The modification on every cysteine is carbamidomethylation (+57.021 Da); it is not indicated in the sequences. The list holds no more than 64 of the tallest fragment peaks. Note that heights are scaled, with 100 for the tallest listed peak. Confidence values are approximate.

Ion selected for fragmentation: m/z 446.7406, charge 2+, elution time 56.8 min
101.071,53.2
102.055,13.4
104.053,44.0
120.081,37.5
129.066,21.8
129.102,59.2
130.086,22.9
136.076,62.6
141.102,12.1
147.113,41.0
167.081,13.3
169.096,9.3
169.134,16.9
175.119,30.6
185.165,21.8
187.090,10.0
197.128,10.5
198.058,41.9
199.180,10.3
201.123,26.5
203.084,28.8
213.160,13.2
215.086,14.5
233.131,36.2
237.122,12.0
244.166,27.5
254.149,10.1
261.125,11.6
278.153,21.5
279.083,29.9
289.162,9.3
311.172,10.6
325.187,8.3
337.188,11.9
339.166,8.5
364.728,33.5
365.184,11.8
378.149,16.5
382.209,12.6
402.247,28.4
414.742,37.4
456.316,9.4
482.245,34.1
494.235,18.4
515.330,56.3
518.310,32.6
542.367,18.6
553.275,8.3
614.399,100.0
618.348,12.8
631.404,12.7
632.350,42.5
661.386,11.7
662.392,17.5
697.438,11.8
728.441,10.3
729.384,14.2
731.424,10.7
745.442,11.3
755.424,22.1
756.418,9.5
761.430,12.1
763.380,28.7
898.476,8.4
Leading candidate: M(ox)MVILNR
Match probability: 60%
Also possible: MM(ox)VILNR, probability 40%
Annotated peaks (best match): 104.05 [imm(M)]; 175.12 [y1]; 215.09 [b2-CH4SO]; 279.08 [b2]; 289.16 [y2]; 378.15 [b3]; 402.25 [y3]; 414.74 [prec-CH4SO++]; 515.33 [y4]; 614.40 [y5]; 745.44 [y6]

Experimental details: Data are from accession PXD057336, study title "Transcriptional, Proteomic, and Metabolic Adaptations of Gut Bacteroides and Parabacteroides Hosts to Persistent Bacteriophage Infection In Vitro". Digestion protease: trypsin. Spectra were recorded on Orbitrap Exploris 480 using HCD fragmentation.